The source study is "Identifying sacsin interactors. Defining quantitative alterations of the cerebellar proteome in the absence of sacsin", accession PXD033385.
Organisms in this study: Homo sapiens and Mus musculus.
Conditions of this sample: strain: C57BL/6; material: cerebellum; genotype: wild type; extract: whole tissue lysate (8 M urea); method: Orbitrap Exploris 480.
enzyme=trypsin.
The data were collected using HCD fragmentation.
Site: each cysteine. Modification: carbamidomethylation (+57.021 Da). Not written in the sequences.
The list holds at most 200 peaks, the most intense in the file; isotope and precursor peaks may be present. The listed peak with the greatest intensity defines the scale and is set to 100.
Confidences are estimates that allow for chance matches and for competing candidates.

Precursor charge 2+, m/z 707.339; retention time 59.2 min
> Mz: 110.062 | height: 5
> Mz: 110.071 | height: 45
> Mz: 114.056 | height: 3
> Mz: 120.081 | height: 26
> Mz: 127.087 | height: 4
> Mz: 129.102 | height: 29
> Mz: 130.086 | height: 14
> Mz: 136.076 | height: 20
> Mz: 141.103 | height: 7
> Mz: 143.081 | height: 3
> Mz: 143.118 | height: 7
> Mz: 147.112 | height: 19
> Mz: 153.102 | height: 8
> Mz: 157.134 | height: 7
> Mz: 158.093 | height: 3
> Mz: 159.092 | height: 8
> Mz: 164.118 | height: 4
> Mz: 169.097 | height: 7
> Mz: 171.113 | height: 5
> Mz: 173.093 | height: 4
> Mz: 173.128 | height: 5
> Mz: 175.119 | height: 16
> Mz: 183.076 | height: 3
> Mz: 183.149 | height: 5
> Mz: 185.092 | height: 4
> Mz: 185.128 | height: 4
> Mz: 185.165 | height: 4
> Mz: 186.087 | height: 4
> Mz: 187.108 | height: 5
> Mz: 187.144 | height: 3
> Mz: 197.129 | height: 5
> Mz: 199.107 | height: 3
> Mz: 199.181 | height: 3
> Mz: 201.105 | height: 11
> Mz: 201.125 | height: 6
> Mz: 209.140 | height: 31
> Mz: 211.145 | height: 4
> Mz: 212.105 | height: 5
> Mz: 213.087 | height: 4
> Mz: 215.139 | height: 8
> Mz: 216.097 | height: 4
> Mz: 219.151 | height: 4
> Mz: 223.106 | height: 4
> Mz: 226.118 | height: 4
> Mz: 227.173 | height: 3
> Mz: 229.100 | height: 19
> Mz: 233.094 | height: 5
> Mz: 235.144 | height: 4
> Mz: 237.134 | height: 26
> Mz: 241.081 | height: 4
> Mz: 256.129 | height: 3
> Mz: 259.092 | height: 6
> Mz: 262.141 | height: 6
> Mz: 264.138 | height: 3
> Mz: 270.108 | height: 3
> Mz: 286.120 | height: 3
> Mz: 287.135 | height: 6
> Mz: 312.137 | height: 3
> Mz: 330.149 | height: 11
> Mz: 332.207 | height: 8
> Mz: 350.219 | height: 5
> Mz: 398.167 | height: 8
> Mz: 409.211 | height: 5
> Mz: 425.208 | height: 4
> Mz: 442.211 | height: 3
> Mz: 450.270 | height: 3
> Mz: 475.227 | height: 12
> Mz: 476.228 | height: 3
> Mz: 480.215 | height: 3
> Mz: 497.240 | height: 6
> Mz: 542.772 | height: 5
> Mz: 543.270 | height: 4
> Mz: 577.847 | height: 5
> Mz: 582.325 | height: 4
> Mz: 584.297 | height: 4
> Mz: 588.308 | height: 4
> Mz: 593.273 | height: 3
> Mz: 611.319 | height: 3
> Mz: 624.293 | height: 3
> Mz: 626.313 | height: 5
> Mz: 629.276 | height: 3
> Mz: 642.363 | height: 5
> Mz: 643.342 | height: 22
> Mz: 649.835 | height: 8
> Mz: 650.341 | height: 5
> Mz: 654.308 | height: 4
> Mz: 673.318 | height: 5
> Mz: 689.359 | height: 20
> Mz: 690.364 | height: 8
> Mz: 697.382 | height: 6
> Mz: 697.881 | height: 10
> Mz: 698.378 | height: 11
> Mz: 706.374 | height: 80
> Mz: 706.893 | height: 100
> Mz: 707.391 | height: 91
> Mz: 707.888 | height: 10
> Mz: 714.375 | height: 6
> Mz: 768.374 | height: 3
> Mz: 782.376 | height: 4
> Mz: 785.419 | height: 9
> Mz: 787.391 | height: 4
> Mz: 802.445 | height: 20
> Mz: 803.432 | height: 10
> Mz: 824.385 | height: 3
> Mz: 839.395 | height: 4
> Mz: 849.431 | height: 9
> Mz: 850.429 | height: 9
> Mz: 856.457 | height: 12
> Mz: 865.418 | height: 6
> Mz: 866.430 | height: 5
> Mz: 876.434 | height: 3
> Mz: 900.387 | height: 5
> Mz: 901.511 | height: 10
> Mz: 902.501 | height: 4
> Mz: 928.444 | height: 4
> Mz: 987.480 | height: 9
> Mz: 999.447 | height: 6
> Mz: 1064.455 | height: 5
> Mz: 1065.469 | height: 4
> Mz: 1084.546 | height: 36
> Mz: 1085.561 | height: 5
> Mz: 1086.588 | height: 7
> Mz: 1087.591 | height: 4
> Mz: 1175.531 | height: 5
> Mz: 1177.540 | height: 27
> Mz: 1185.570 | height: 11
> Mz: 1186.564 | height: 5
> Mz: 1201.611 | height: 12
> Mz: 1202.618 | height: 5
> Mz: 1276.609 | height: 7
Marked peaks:
147.112  y1
643.342  y6
714.375  y7
785.419  y8
856.457  y9
987.480  y10
1084.546  y11
542.772  y11(2+)
1185.570  y12
229.100  b2
330.149  b3
629.276  b6
129.102  y1-H2O
130.086  y1-NH3
626.313  y6-NH3
768.374  y8-NH3
584.297  y12-H2O(2+)
312.137  b3-H2O
201.105  a2
398.167  int. PEGN
442.211  int. PMAAA
543.270  y11(2+)+i
1186.564  y12+i
Suggested sequence: PMTPMAAAPEGNVK
How sure: fairly confident, 90%
Runners-up: -
Explained intensity: 20%
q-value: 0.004